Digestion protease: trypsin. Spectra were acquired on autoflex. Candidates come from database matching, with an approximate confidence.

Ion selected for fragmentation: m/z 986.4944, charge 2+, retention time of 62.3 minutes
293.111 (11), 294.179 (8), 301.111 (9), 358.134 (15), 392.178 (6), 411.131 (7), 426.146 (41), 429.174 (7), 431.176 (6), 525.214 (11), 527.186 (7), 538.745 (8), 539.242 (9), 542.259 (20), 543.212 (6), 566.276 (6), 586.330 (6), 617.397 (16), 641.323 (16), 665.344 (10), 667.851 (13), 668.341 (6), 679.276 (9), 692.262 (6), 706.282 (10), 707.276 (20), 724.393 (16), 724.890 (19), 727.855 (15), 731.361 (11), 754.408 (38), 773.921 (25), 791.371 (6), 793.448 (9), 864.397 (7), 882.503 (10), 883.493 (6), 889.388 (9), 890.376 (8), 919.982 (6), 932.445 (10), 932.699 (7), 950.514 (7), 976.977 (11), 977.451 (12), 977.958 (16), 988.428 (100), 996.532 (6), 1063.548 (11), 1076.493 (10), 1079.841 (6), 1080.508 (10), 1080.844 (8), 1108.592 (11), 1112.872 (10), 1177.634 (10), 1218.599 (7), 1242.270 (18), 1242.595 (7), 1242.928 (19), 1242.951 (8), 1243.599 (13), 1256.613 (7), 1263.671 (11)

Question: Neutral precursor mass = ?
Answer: 1970.974 Da. Working: subtract the proton mass 1.00728 from the m/z, then multiply by 2.

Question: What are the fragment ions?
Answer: 301.111 -> b3, 392.178 -> int(VYE), 426.146 -> y3, 525.214 -> y4, 542.259 -> b5, 641.323 -> b6, 667.851 -> b12 2+, 724.393 -> b13 2+, 724.890 -> b13 2+ isotope, 731.361 -> int(PELVYE), 754.408 -> b7, 773.921 -> b14 2+, 864.397 -> y7, 882.503 -> b8, 919.982 -> b16 2+, 1108.592 -> b10, 1218.599 -> y10

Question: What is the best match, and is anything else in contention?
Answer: NADLQVLKPEPELVYED
ID confidence: 99%

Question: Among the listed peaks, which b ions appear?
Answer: b3, b5, b6, b7, b8, b10, b12, b13, b14 and b16.

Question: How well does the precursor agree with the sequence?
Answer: The theoretical value, m/z 986.4991, yields a relative error of -4.8 ppm.